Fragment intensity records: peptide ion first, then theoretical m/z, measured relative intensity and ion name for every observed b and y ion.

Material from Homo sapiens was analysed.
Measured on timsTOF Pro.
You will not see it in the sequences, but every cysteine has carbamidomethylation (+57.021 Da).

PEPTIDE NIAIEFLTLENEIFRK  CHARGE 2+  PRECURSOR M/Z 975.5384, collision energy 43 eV
228.134 = 100 = b2; 299.171 = 60 = b3; 303.214 = 72 = y2; 450.282 = 59 = y3; 541.298 = 36 = b5; 563.366 = 31 = y4
688.366 = 67 = b6; 801.451 = 28 = b7; 806.452 = 74 = y6; 902.498 = 43 = b8; 935.495 = 46 = y7; 1048.579 = 13 = y8
1149.626 = 32 = y9; 1409.779 = 75 = y11

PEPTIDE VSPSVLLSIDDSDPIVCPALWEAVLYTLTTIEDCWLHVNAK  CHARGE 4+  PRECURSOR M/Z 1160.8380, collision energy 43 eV
371.193 = 86 = b4; 431.261 = 39 = y4; 470.261 = 47 = b5; 583.345 = 55 = b6; 696.429 = 74 = b7; 783.461 = 100 = b8
793.885 = 43 = y13(2+); 896.545 = 40 = b9; 900.951 = 75 = y15(2+); 1124.078 = 62 = y19(2+); 1188.599 = 42 = y20(2+); 1213.631 = 28 = b12
1328.658 = 52 = b13; 1425.711 = 14 = b14

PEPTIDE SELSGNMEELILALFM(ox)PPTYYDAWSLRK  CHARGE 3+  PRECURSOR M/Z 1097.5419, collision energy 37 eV
330.166 = 51 = b3; 417.198 = 85 = b4; 503.330 = 49 = y4; 588.262 = 25 = b6; 748.880 = 100 = y12(2+); 822.398 = 60 = y13(2+)
848.345 = 35 = b8; 1203.556 = 36 = b11

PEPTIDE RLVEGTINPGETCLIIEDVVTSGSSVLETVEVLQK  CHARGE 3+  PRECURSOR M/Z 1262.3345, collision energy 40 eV
275.171 = 62 = y2; 388.255 = 46 = y3; 487.324 = 68 = y4; 616.366 = 56 = y5; 715.435 = 40 = y6; 816.483 = 9 = y7
883.500 = 48 = b8; 945.507 = 75 = y18(2+); 945.525 = 35 = y8; 1105.080 = 67 = b20(2+); 1271.147 = 70 = b24(2+); 1364.197 = 100 = b26(2+)

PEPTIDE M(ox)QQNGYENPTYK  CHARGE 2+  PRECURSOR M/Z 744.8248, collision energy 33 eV
310.176 = 60 = y2; 508.277 = 77 = y4; 622.320 = 75 = y5; 751.362 = 100 = y6; 867.330 = 57 = b7; 1213.548 = 8 = y10

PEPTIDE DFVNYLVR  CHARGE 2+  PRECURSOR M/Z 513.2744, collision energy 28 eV
263.103 = 23 = b2; 274.187 = 45 = y2; 362.171 = 32 = b3; 387.271 = 54 = y3; 550.335 = 32 = y4; 639.277 = 19 = b5
664.378 = 100 = y5; 763.446 = 40 = y6